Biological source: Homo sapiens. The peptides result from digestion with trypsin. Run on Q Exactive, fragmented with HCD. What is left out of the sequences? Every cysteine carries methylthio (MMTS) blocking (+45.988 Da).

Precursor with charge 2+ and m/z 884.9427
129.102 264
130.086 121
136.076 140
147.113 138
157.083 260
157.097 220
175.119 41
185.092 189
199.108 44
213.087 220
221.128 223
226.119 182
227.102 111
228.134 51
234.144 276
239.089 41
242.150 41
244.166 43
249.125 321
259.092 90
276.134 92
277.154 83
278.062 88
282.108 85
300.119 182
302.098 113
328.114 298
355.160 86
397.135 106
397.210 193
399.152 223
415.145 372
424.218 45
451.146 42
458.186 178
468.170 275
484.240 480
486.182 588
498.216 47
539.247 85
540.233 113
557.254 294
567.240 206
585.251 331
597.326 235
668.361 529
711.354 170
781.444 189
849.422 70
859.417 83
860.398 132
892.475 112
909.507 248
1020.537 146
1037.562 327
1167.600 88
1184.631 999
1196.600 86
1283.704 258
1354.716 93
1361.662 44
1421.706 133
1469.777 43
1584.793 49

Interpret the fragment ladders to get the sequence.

The precursor at m/z 884.9427 with charge 2+ has a neutral mass of 1767.871 Da.

Start at 19.018 (water plus a proton) and follow the y series from the C-terminus:
y1 147.113: +128.095 = K
y2 234.144: +87.031 = S
y3 397.210: +163.066 = Y
y4 484.240: +87.030 = S
y5 597.326: +113.086 = L/I
y6 668.361: +71.035 = A
y7 781.444: +113.083 = L/I
y8 909.507: +128.063 = Q
y9 1037.562: +128.055 = Q
y10 1184.631: +147.069 = F
y11 1283.704: +99.073 = V
y 1469.777: +186.073 = a mass that would fit W, or A + D, or E + G
y 1584.793: +115.016 = D
From the last y ion up to MH+: 184.09 = a mass that would fit P + S

The b ions, taken from the N-terminus, build up from a proton (1.007):
b2 185.092: +184.085 = a mass that would fit P + S
b3 300.119: +115.027 = D
b4 415.145: +115.026 = D
b5 486.182: +71.037 = A
b6 585.251: +99.069 = V

Together the steps give <gap 184.085>DDAVFQQLALSYSK, with each open stretch written as its mass. Each L may be isoleucine.

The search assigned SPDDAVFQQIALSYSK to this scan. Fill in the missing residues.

The gap of 184.085 is SP, calculated 184.085.
The peptide's calculated mass is 1767.868 Da.

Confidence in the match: high, 99%
Peaks accounted for: 129.10 y1-H2O+ | 130.09 y1-NH3+ | 136.08 immonium Y | 147.11 y1+ | 157.10 a2+ | 185.09 b2+ | 213.09 internal PD | 234.14 y2+ | 242.15 internal QI | 276.13 internal FQ | 282.11 b3-H2O+ | 300.12 b3+ | 302.10 internal DDA | 328.11 internal PDD | 397.14 b4-H2O+ | 397.21 y3+ | 399.15 internal PDDA | 415.15 b4+ | 458.19 a5+ | 468.17 b5-H2O+ | 484.24 y4+ | 486.18 b5+ | 498.22 internal PDDAV | 557.25 a6+ | 567.24 b6-H2O+ | 585.25 b6+ | 597.33 y5+ | 668.36 y6+ | 781.44 y7+ | 892.48 y8-NH3+ | 909.51 y8+ | 1020.54 y9-NH3+ | 1037.56 y9+ | 1167.60 y10-NH3+ | 1184.63 y10+ | 1283.70 y11+ | 1469.78 y13+ | 1584.79 y14+